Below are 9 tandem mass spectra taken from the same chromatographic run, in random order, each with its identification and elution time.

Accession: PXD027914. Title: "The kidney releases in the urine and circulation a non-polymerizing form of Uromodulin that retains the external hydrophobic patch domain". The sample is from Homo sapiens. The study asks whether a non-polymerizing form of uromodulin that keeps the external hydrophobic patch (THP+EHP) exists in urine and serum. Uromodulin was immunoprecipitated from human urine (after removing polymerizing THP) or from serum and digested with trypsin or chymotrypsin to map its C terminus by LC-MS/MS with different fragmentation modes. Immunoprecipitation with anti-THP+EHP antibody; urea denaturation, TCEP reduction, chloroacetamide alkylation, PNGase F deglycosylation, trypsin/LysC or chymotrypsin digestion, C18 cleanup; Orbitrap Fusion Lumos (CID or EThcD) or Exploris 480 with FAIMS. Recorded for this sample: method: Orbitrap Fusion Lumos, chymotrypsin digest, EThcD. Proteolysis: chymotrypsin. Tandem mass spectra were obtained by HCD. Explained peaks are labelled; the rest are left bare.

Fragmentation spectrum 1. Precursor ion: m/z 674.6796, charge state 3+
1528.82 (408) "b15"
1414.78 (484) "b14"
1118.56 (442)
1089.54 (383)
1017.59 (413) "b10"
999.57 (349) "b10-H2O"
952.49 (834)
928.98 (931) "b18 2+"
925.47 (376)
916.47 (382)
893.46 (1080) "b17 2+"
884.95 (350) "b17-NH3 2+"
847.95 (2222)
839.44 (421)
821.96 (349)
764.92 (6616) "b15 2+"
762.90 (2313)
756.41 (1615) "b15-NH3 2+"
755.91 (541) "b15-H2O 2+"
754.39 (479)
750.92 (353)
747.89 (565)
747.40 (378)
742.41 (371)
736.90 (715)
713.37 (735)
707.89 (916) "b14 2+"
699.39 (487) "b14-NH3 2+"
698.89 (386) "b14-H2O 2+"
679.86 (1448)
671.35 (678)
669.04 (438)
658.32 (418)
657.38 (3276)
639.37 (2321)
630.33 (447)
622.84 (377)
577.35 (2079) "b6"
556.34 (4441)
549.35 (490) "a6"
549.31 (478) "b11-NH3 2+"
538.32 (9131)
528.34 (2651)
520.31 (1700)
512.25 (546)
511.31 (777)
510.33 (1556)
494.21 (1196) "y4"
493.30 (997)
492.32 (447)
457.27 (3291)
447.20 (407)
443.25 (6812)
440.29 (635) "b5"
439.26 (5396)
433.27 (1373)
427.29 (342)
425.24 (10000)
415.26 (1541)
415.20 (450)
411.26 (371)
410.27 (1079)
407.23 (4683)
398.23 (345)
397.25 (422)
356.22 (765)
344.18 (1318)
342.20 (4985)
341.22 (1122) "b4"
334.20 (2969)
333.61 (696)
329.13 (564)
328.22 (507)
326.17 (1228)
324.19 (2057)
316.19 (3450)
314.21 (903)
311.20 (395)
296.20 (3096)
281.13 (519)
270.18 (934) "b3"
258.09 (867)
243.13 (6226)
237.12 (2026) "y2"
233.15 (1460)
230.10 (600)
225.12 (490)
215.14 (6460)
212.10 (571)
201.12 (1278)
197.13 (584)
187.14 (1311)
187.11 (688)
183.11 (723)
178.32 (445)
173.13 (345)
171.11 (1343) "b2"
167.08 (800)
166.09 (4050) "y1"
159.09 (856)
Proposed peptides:
  GIVAVHPSKQPNSVNPC(cam)AF, probability 99%
RT (min): 52.5

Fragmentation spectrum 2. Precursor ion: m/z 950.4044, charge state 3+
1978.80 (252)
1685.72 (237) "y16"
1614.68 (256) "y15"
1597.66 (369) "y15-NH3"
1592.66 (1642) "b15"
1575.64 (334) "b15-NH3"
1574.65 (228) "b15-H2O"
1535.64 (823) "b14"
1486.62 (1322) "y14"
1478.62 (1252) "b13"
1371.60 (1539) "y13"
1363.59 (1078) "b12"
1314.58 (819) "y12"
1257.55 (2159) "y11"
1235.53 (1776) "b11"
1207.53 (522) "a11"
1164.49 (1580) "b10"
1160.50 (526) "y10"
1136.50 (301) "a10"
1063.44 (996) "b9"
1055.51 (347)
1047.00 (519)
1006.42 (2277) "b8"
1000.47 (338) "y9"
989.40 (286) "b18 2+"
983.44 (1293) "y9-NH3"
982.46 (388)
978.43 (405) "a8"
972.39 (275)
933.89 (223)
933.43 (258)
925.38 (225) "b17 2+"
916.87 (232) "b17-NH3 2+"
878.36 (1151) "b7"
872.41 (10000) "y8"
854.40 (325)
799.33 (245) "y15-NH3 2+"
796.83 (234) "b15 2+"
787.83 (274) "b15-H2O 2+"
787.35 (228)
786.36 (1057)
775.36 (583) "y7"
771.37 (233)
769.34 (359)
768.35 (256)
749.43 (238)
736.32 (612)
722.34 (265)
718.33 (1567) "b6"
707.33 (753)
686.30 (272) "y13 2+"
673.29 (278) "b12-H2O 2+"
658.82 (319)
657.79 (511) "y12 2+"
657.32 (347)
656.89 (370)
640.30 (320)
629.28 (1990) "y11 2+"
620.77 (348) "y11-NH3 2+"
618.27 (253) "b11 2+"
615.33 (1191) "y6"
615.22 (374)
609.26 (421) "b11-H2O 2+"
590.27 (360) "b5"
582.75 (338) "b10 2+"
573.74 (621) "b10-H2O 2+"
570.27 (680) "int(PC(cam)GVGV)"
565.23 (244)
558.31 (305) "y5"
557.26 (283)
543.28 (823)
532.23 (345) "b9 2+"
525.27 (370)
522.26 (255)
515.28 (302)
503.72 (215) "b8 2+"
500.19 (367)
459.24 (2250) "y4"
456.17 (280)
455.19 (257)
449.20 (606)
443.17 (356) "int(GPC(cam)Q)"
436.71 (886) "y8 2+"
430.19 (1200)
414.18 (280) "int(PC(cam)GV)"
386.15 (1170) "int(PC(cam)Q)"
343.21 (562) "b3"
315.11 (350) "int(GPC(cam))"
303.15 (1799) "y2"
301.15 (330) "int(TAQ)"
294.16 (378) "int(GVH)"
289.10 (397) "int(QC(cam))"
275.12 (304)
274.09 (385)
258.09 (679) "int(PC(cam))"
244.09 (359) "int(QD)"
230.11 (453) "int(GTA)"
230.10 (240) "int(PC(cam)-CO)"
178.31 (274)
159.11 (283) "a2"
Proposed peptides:
  SVRC(cam)SQC(cam)QGTAQDGGPC(cam)QPC(cam)GVGVHF, probability 99%
RT (min): 46.4

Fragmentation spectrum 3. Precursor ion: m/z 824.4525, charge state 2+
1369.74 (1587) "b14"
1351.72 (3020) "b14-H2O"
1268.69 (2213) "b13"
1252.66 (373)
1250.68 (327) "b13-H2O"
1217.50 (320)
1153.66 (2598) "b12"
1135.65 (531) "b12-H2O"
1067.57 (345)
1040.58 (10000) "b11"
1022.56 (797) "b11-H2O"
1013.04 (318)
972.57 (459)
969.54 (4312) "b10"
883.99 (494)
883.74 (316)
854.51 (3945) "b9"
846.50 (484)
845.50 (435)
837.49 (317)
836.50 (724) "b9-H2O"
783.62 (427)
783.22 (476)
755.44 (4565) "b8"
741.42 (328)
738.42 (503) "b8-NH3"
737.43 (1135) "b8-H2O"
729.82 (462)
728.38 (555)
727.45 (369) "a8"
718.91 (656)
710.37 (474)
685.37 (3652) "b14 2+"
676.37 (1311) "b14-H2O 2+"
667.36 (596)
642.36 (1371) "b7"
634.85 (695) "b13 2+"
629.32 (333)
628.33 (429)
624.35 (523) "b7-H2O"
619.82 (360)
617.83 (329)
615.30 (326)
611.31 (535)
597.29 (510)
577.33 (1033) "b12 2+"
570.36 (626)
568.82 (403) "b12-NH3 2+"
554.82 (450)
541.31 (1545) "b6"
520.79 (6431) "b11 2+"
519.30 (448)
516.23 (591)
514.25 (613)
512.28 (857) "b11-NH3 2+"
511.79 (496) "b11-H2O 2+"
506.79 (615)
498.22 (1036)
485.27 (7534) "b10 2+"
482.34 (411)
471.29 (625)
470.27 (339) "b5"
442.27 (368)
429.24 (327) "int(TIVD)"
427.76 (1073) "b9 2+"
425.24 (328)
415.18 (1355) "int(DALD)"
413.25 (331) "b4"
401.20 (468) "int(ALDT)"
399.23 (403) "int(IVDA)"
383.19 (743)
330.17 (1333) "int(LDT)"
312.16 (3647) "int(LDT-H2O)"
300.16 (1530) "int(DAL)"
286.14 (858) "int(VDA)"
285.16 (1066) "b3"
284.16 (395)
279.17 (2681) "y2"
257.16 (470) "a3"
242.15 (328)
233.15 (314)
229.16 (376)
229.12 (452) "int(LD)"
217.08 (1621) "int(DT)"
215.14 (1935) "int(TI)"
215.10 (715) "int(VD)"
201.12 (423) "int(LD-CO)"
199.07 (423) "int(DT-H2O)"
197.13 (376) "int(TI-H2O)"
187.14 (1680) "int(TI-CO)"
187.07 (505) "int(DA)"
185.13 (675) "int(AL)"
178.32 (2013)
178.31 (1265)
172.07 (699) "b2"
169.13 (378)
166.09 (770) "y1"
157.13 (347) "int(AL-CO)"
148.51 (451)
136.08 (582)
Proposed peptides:
  GNIKGATIVDALDTLF, probability 99%
RT (min): 160.4

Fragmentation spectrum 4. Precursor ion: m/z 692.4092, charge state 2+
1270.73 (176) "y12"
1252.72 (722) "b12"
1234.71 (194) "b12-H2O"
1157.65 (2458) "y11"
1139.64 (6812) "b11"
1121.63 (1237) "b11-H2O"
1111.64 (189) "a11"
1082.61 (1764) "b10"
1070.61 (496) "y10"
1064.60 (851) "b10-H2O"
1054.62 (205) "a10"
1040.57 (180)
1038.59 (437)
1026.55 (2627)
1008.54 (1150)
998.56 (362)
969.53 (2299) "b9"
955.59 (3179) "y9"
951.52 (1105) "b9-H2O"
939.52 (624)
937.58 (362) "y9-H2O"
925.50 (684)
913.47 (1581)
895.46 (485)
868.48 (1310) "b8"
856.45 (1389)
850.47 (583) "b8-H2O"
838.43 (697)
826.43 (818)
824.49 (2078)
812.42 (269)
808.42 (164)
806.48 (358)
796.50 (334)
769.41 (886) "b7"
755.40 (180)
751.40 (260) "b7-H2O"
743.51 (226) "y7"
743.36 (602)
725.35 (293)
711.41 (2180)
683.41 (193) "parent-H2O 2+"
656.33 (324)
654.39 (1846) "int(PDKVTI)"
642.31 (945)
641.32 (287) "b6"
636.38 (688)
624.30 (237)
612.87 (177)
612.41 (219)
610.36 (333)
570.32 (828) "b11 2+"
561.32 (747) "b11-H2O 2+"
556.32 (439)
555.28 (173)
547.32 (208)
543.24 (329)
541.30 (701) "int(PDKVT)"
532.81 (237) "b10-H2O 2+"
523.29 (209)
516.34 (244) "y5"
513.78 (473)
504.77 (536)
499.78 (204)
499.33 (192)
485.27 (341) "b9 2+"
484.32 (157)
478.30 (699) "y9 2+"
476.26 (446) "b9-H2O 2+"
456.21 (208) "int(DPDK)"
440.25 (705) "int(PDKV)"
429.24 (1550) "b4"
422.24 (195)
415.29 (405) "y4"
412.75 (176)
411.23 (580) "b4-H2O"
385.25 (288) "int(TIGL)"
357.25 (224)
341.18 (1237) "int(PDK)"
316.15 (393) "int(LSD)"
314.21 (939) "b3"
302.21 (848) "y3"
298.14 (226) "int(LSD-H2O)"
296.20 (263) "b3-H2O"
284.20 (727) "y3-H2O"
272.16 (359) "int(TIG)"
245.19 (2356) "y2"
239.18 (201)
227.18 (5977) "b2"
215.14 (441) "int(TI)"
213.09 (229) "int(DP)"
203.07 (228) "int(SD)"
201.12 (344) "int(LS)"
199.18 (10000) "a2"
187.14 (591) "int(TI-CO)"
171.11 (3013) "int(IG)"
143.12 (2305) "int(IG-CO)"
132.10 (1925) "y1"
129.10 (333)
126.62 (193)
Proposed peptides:
  LLSDPDKVTIGLL, probability 99%
RT (min): 114.9

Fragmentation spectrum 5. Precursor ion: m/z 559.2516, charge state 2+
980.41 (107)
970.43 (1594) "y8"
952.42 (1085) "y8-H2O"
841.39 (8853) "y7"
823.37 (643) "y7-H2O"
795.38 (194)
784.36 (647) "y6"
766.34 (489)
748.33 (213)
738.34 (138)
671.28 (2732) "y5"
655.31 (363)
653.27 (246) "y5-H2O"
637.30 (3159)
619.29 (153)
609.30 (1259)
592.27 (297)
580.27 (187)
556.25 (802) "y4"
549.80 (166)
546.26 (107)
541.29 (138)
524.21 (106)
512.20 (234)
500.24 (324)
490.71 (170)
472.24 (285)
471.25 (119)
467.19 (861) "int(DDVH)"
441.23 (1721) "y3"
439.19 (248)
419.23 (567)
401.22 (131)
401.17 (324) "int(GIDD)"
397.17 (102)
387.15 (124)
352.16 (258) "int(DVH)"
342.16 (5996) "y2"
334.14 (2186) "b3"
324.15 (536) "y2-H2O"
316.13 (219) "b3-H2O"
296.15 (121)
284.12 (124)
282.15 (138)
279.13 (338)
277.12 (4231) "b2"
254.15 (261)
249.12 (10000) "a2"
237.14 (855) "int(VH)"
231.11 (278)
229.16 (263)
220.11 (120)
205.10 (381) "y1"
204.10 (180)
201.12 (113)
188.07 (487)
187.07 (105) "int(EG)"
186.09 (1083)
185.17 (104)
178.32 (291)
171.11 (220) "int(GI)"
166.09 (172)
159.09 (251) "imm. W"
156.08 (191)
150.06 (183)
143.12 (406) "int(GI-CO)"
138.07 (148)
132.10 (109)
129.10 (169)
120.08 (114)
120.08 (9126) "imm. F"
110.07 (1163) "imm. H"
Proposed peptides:
  FEGIDDVHW, probability 99%
RT (min): 93.1

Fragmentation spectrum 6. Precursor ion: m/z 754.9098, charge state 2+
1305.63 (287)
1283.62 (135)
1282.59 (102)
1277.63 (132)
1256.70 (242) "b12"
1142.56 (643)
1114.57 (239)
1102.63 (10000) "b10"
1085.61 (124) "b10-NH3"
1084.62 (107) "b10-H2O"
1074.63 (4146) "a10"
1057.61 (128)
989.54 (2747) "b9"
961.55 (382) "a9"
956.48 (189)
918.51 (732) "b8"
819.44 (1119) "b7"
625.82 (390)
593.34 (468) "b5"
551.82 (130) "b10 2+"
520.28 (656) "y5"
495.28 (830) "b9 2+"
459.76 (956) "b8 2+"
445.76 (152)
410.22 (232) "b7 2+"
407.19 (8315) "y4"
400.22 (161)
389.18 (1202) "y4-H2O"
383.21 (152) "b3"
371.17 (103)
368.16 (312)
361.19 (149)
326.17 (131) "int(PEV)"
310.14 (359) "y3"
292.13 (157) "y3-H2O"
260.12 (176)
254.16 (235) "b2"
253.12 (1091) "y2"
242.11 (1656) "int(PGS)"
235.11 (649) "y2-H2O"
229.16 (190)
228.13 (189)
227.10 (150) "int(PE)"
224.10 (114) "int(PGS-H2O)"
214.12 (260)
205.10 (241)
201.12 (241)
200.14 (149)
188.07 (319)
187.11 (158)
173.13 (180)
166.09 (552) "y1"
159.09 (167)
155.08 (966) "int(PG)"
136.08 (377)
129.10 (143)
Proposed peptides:
  RPEPLPEVALPGSF, probability 98%
RT (min): 108.5

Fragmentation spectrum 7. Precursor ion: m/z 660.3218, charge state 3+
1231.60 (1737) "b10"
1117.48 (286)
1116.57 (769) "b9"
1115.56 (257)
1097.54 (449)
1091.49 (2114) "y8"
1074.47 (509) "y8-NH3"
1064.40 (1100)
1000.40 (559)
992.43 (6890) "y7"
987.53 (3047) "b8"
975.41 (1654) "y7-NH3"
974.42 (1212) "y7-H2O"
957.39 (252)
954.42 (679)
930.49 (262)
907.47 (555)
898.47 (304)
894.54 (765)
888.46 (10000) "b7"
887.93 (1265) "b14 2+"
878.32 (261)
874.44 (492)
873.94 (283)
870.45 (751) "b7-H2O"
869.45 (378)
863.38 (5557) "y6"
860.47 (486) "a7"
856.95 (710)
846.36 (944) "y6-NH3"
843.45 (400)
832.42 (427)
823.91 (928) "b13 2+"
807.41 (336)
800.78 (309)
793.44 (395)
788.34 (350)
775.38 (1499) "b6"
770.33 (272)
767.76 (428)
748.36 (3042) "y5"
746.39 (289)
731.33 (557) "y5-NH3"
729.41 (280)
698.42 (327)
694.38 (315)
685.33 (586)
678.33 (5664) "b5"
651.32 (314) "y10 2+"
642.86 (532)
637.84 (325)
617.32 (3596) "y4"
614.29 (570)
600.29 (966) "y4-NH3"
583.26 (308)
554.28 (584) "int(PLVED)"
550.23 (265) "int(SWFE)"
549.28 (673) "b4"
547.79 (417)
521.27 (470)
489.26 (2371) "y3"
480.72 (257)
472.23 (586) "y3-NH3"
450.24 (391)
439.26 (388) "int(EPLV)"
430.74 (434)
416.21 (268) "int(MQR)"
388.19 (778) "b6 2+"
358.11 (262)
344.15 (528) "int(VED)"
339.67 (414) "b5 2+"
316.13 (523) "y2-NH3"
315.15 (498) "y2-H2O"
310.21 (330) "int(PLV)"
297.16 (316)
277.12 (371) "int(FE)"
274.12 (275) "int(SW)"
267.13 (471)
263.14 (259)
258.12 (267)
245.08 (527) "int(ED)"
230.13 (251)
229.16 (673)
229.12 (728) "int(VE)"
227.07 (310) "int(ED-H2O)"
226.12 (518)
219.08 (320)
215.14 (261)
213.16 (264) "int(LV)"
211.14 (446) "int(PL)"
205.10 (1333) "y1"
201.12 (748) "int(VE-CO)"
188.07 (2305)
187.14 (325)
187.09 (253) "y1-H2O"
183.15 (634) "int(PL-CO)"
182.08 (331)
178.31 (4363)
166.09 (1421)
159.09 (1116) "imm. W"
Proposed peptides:
  KSWFEPLVEDMQRQW, probability 99%
RT (min): 136.6

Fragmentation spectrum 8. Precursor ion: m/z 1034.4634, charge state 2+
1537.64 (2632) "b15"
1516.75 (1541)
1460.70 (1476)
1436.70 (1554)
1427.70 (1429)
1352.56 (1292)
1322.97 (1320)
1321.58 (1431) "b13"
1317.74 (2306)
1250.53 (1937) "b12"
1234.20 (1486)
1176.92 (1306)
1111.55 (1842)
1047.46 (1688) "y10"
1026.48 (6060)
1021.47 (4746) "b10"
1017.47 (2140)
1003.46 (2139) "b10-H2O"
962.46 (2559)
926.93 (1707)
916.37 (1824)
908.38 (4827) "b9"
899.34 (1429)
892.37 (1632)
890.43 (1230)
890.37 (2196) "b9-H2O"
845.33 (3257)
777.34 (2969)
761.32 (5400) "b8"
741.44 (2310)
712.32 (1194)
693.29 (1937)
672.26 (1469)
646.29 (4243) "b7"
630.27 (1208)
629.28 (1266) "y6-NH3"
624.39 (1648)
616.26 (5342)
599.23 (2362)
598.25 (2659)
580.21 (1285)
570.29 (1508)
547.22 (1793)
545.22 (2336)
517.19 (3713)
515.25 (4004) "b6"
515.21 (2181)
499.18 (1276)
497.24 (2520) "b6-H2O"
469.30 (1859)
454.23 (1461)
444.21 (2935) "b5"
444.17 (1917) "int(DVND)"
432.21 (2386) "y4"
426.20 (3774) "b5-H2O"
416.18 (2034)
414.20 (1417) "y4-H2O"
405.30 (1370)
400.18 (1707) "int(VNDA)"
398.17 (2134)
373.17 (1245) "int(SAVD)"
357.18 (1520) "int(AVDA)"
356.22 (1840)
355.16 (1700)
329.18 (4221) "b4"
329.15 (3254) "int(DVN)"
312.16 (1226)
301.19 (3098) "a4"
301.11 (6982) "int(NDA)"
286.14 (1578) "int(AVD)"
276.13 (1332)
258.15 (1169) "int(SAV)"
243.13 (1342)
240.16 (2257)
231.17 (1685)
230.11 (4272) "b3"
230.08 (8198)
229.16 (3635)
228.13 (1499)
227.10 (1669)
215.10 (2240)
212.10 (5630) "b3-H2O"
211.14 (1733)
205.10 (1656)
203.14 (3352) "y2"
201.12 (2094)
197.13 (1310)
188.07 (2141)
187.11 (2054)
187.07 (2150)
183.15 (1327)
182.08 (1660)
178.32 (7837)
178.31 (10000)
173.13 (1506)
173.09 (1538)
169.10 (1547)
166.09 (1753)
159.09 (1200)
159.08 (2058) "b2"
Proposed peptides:
  ASAVDAMDFINDATDVNDAL, probability 99%
RT (min): 158.5

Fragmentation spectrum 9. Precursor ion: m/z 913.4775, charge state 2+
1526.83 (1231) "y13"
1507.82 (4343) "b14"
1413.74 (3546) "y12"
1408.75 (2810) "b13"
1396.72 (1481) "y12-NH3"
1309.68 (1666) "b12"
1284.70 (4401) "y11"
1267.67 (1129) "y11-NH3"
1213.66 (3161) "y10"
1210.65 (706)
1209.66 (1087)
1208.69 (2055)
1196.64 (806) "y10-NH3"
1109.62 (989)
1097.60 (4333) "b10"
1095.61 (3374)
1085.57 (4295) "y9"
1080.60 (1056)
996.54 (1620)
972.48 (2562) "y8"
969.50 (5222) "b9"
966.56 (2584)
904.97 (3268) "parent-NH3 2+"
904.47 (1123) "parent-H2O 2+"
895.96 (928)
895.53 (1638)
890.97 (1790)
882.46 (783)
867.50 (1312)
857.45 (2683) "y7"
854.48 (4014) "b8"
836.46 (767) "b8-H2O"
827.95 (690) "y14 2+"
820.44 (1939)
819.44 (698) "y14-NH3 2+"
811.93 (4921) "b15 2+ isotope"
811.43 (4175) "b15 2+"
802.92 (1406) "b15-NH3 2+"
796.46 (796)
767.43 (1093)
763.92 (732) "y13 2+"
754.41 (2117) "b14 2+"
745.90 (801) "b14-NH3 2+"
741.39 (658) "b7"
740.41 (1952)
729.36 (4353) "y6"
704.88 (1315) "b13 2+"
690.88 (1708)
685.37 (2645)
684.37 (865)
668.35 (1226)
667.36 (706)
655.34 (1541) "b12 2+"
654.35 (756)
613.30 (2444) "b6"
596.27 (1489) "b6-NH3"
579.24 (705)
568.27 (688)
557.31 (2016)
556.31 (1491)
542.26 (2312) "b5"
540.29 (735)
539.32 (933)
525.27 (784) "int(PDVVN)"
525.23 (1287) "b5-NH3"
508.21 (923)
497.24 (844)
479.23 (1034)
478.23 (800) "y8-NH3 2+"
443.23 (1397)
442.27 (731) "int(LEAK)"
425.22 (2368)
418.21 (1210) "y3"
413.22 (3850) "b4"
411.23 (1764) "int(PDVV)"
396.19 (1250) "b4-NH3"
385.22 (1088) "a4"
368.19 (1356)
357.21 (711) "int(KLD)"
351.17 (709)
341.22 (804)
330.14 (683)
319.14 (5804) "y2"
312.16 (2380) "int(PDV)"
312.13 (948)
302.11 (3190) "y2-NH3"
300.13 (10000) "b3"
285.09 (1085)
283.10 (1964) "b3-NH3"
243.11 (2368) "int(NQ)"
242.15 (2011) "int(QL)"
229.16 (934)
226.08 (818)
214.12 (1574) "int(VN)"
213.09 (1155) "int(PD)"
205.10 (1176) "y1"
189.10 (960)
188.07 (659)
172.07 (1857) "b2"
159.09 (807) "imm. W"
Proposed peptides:
  GNQLEAKLDKPDVVNW, probability 99%
RT (min): 78.7